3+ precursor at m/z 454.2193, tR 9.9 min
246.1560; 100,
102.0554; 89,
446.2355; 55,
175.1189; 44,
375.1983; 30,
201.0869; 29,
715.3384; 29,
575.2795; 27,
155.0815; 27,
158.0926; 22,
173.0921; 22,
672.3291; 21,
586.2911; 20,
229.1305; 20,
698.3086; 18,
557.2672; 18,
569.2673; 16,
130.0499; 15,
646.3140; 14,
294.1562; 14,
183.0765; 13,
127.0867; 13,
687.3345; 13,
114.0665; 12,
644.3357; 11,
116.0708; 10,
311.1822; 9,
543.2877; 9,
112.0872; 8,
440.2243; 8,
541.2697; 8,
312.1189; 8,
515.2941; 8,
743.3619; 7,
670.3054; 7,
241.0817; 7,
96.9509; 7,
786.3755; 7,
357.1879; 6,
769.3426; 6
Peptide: [Carbamyl]-KREEEAEAEAR [75%] / K[Carbamyl]REEEAEAEAR [15%]
These differ only in where the modification sits.
Peaks accounted for, assuming the first: 175.12 -> y1+, 246.16 -> y2+, 375.20 -> y3+, 446.24 -> y4+, 575.28 -> y5+, 646.31 -> y6+, 229.13 -> b3++, 586.29 -> b4+, 715.34 -> b5+, 786.38 -> b6+, 158.09 -> y1-NH3+, 357.19 -> y3-H2O+, 557.27 -> y5-H2O+, 311.18 -> b2-NH3+, 440.22 -> b3-NH3+, 569.27 -> b4-NH3+, 698.31 -> b5-NH3+, 769.34 -> b6-NH3+, 173.09 -> int(EA-CO), 183.08 -> int(EA-H2O), 201.09 -> int(EA), 102.06 -> imm. E, 112.09 -> imm. R-NH3

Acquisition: The enzyme used for digestion was trypsin. The technique used to fragment the peptides was HCD.